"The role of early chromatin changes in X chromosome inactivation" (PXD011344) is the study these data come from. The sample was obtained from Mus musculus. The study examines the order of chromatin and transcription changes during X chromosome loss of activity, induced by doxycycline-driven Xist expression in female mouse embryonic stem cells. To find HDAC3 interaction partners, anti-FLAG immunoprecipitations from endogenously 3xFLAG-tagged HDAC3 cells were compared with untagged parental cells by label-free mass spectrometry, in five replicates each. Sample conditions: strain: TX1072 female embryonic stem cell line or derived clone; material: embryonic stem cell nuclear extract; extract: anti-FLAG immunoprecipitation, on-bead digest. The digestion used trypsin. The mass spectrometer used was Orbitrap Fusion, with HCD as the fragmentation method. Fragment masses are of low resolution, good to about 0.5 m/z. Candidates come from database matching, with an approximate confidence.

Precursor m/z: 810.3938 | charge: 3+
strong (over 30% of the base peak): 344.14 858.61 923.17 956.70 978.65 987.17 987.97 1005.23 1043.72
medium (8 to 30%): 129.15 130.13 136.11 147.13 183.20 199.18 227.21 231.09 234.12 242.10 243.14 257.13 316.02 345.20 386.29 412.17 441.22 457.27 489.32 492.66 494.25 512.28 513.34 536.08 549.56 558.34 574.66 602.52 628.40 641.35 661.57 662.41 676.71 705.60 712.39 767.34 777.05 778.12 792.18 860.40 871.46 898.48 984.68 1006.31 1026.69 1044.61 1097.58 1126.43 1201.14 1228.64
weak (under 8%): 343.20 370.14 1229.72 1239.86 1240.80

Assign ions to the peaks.
y1 at 147.13 | y2 at 234.12 | y4 at 494.25 | y5 at 641.35 | y6 at 712.39 | y13++ at 777.05 | y14++ at 858.61 | y15++ at 923.17 | y16++ at 987.17 | y17++ at 1043.72 | b2 at 231.09 | b3 at 344.14 | b4 at 457.27 | b8 at 978.65 | y1-H2O at 129.15 | b7-NH3 at 860.40 | a3 at 316.02 | imm. Y at 136.11

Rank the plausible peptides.
DDLLQEYTEQRLNVAFMESK
Reliability: confident, 99%